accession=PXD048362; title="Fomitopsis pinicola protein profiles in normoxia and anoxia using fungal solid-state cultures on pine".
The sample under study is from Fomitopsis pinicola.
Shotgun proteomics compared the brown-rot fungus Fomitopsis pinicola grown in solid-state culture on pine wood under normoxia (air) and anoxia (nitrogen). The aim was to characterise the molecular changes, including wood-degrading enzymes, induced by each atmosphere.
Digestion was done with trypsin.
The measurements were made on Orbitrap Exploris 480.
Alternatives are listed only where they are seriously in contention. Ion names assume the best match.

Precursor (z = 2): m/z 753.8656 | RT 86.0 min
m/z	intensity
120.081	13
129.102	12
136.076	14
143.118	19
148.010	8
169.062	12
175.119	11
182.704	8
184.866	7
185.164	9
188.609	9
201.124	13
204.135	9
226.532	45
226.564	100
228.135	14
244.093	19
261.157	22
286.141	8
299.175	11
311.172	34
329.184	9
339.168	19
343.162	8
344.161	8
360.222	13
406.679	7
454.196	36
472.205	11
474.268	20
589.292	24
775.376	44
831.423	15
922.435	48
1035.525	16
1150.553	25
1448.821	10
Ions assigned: y8 922.44; y7 775.38; b5-H2O 454.20; y10 1150.55; y6 589.29; y3 261.16; y5 474.27; b3 244.09; b4-H2O 339.17; y9 1035.53; int(GGI) 228.14; F immonium 120.08; y4 360.22; b2-H2O 169.06; y1-H2O 129.10; b5 472.21; y2 204.14; int(GID) 286.14; int(GGID) 343.16
Putative peptide: EGGIDIFWDNVGGK
Probability correct: 99%
Mods: none
Molecular formula: C68H99N17O22
Monoisotopic mass: 1505.7151 Da
Precursor error: +1.1 ppm
Matched intensity: 52%
Bonds covered: 10 of 13
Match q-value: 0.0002
From protein: Enoyl reductase (ER) domain-containing protein (FOMPIDRAFT_1134389, S8DLP2)
Position in protein: 227-240
Precursor neutral mass: 1505.717 Da
Order not fixed by the main ion series: E1-G3, G13-K14